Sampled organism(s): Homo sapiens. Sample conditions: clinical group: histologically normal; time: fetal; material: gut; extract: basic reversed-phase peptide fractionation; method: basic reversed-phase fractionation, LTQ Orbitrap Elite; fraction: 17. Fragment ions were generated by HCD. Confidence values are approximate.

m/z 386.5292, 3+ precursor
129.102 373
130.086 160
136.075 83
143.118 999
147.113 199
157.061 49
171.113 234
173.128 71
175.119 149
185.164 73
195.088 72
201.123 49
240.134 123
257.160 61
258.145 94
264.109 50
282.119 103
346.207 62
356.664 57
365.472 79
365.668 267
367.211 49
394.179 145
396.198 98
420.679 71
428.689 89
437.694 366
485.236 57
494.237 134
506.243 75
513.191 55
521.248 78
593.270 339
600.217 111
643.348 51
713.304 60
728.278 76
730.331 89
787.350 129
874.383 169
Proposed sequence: AVLSGHSC[+57.0215]AQK (0.99)
Molecular formula: C47H80N16O16S
Calculated monoisotopic mass: 1156.5659 Da
Precursor error: -0.1 ppm
Intensity explained: 80%
Bond coverage: 8 of 10
Protein: IgGFc-binding protein (FCGBP, Q9Y6R7)
Organism: Homo sapiens
Precursor neutral mass: 1156.566 Da
Stretches of unproven order: A1-V2, A9-Q10
Peak annotations:
m/z 129.102: y1-H2O
m/z 130.086: y1-NH3
m/z 143.118: a2
m/z 147.113: y1
m/z 171.113: b2
m/z 173.128: internal LS-CO
m/z 195.088: internal GH
m/z 201.123: internal LS
m/z 257.160: y2-H2O
m/z 258.145: y2-NH3
m/z 264.109: internal SGH-H2O
m/z 282.119: internal SGH
m/z 346.207: y3
m/z 356.664: y6-H2O²⁺
m/z 365.668: y6²⁺
m/z 394.179: y7²⁺
m/z 428.689: y8-H2O²⁺
m/z 437.694: y8²⁺
m/z 485.236: y9-H2O²⁺
m/z 494.237: y9²⁺
m/z 506.243: y4
m/z 593.270: y5
m/z 713.304: y6-NH3
m/z 730.331: y6
m/z 787.350: y7
m/z 874.383: y8